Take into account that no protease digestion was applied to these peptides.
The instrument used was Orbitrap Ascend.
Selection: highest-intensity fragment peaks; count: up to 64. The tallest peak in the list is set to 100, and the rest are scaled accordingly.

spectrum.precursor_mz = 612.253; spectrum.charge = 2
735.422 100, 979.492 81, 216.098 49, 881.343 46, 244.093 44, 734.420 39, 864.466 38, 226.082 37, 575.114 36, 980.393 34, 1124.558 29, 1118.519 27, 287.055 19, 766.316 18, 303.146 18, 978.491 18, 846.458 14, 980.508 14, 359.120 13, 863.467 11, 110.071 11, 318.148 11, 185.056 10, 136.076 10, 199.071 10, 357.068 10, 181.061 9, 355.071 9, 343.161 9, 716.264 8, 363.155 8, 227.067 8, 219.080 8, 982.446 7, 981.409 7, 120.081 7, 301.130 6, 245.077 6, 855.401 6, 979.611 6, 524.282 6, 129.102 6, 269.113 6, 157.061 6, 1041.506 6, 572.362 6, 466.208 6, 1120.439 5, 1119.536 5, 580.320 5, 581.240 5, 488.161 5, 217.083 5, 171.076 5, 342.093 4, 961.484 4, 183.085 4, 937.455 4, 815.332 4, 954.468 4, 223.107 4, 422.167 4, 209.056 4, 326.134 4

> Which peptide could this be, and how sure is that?
1) NEVDGQDYHF (near certain)

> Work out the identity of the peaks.
imm. H at 110.071 | imm. F at 120.081 | imm. Y at 136.076 | a2 at 216.098 | b2-H2O at 226.082 | b2-NH3 at 227.067 | b2 at 244.093 | y2 at 303.146 | b3-NH3 at 326.134 | b3 at 343.161 | y3 at 466.208 | y4 at 581.240 | y6 at 766.316 | y7 at 881.343
Further peaks fit a co-eluting peptide: NEDEPIRVSY, 2+, precursor 611.29. Ions: y2 at 269.113 | b3 at 359.120 | b4 at 488.161 | y4 at 524.282 | y6 at 734.420 | y7 at 863.467 | y8 at 978.491